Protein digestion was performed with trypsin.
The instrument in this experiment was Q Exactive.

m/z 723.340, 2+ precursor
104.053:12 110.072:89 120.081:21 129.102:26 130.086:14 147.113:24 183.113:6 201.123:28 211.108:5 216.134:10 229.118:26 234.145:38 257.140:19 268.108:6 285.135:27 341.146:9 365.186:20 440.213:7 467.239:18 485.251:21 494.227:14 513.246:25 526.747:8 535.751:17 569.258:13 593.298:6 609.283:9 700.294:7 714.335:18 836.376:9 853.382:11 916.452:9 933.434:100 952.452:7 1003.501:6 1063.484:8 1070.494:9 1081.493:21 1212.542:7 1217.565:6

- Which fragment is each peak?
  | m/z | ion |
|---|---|
| 104.053 | imm(M) |
| 110.072 | imm(H) |
| 120.081 | imm(F) |
| 129.102 | y1-H2O |
| 130.086 | y1-NH3 |
| 147.113 | y1 |
| 201.123 | a2 |
| 211.108 | b2-H2O |
| 216.134 | y2-H2O |
| 229.118 | b2 |
| 234.145 | y2 |
| 257.140 | FH-CO internal |
| 285.135 | FH internal |
| 341.146 | PNE internal |
| 365.186 | y3 |
| 440.213 | PNEV internal |
| 485.251 | a4 |
| 494.227 | y4 |
| 513.246 | b4 |
| 526.747 | y9-H2O++ |
| 535.751 | y9++ |
| 569.258 | PNEVE internal |
| 593.298 | y5 |
| 609.283 | y10++ |
| 700.294 | PNEVEM internal |
| 714.335 | p-H2O++ |
| 836.376 | y7 |
| 853.382 | b7 |
| 933.434 | y8 |
| 952.452 | b8 |
| 1063.484 | b9-H2O |
| 1070.494 | y9 |
| 1081.493 | b9 |
| 1212.542 | b10 |
| 1217.565 | y10 |

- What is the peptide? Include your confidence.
  1) EVFHPNEVEMSK (0.99)

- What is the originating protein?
  Glycine--tRNA ligase alpha subunit (glyQ, Q1D7S0), residues 187 to 198.

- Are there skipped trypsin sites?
  Zero missed sites.